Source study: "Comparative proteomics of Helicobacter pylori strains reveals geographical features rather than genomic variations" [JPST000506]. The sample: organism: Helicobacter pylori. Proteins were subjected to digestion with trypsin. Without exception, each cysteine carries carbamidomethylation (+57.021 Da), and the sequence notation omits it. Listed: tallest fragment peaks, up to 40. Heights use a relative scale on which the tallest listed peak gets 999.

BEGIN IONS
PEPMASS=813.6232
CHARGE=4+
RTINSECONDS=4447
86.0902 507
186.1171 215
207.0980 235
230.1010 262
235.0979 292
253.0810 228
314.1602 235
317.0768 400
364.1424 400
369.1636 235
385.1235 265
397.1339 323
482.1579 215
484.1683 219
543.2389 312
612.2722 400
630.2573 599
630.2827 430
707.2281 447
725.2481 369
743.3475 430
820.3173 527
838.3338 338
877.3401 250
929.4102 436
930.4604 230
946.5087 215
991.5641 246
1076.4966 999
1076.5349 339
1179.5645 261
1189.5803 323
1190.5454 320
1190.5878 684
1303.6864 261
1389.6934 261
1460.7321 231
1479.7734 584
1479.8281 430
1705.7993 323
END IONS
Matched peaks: {"y6-H2O": 612.2722, "y6": 630.2827, "b6": 725.2481, "b7": 838.3338, "b8-H2O": 877.3401, "y10": 1076.4966, "y11": 1189.5803, "y13": 1389.6934, "y14": 1460.7321}
Suggested sequence: CSSFDQIGPITQNVEDASILFDAISGHDSK - long shot; alternatively CSSFDQIGPITQNVEDASLLFDAISGHDSK - long shot
Neutral mass: 3250.464 Da